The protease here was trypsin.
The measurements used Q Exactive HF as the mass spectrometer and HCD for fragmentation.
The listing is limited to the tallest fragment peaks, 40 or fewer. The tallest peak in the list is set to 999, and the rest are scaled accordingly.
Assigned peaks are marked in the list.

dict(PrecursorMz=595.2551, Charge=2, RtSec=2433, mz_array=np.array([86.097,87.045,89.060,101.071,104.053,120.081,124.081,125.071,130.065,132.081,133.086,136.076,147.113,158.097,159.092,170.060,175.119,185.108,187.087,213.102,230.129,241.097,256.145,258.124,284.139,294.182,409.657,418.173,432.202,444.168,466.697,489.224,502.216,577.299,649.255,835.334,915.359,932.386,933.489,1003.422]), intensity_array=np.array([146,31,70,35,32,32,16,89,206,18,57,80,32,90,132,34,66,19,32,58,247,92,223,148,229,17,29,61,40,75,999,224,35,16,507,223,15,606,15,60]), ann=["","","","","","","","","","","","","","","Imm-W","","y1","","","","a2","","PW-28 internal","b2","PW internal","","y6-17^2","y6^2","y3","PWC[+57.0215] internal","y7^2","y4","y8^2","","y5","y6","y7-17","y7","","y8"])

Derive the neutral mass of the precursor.
Multiplying (m/z − 1.00728) by 2 gives a neutral mass of 1188.496 Da.

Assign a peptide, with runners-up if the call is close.
WAPWC[+57.0215]GPC[+57.0215]R, 0.99

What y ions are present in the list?
y1, y3, y4, y5, y6, y7 and y8.

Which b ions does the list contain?
b2.